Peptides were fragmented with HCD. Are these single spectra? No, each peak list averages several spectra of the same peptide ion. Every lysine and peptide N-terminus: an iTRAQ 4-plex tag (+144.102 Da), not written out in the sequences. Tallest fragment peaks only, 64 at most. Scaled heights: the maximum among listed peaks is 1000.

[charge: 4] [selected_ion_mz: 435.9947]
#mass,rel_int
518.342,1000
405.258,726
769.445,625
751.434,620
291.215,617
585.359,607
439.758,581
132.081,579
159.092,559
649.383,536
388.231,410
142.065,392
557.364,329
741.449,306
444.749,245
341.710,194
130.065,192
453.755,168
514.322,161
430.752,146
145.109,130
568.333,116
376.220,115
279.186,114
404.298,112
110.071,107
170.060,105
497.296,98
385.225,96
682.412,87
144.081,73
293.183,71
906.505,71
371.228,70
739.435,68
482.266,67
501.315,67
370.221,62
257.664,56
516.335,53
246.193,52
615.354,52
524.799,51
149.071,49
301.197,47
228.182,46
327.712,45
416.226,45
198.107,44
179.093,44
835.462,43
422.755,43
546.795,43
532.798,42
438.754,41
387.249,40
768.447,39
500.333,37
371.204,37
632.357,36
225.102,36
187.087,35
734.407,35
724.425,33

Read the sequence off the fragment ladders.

In neutral form, the 4+ precursor at m/z 435.9947 has a mass of 1739.950 Da.

Here is the y series, read from the C-terminus and starting from water plus a proton (19.018):
y1 291.215: +272.197 = K(+144.10)
y2 405.258: +114.043 = N
y3 518.342: +113.084 = L/I
y4 649.383: +131.041 = M
y5 835.462: +186.079 = W
Last y -> MH+ (whole peptide): 905.49 = a stretch of undetermined residues

Here is the b series, read from the N-terminus and starting from a proton (1.007):
b(n) 514.322: +513.315 = a stretch of undetermined residues
b(n) 585.359: +71.037 = A
b(n) 682.412: +97.053 = P
b(n) 769.445: +87.033 = S
b(n) 906.505: +137.060 = H

Reading, N- to C-terminus: [gap 513.315]APSHWMLNK (unresolved stretches are given as masses). L stands for leucine or isoleucine, which have the same mass.

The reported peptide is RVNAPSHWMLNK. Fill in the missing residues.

513.315 Da is [+144.1021]-RVN, whose residues add up to 513.315.
The whole peptide comes to 1739.950 Da, against 1739.950 measured.

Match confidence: 0.99
Fragment annotation:
518.342 y3
405.258 y2
769.445 b6
751.434 b6-H2O
291.215 y1
585.359 b4
159.092 immonium W
649.383 y4
388.231 y2-NH3
557.364 a4
741.449 a6
444.749 b7-H2O^2
341.710 b5^2
453.755 b7^2
514.322 b3
145.109 intact tag
568.333 b4-NH3
376.220 b6-H2O^2
110.071 immonium H
497.296 b3-NH3
385.225 b6^2
682.412 b5
293.183 b4^2
906.505 b7
501.315 y3-NH3
257.664 b3^2
835.462 y5
546.795 b8^2
387.249 y2-H2O
500.333 y3-H2O
632.357 y4-NH3
225.102 SH internal